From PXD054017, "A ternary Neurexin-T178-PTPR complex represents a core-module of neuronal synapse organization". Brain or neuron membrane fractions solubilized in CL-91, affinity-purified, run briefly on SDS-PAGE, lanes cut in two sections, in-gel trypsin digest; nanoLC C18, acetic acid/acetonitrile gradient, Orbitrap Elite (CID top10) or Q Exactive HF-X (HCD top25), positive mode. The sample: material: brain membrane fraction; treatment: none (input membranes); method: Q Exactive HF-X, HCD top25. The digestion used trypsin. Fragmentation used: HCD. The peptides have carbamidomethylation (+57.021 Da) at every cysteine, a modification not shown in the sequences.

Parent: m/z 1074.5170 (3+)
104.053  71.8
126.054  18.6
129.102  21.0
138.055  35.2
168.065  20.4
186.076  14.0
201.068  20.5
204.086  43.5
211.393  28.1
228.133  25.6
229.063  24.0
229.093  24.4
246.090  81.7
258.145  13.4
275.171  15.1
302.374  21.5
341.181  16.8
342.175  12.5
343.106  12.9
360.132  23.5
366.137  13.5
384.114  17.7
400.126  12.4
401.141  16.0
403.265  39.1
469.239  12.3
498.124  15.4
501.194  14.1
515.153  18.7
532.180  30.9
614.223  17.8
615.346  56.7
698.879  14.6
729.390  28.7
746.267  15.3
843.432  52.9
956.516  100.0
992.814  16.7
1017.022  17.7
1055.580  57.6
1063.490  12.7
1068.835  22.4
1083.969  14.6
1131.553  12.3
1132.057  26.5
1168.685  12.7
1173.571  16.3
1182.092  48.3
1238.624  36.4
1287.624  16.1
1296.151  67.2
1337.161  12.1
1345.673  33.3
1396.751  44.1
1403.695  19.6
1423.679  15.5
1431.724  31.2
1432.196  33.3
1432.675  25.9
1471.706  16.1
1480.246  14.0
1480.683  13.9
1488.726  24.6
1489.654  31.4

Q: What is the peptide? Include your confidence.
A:
1. MNNGDVDLTNDRYSMVGGNLVINNPDKQK: 99%

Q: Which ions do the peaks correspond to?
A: 104.05 = imm M, 129.10 = y1-H2O+, 228.13 = NL internal, 229.06 = b2-NH3+, 229.09 = NN internal, 246.09 = b2+, 258.15 = y2-NH3+, 275.17 = y2+, 341.18 = PDK internal, 342.18 = INN internal, 343.11 = b3-NH3+, 360.13 = b3+, 400.13 = b4-NH3+, 401.14 = NNGD internal, 403.27 = y3+, 469.24 = PDKQ internal, 515.15 = b5-NH3+, 532.18 = b5+, 614.22 = b6-NH3+, 615.35 = y5+, 698.88 = y13++, 729.39 = y6+, 746.27 = b7+, 843.43 = y7+, 956.52 = y8+, 992.81 = y27+++, 1017.02 = y18++, 1055.58 = y9+, 1068.84 = p-NH3+++, 1083.97 = b20++, 1131.55 = y20++, 1132.06 = y20++ 13C, 1168.69 = y10+, 1173.57 = y21-NH3++, 1182.09 = y21++, 1238.62 = y22++, 1287.62 = y23-NH3++, 1296.15 = y23++, 1337.16 = y24-NH3++, 1345.67 = y24++, 1396.75 = y13+, 1431.72 = y26++, 1488.73 = y27++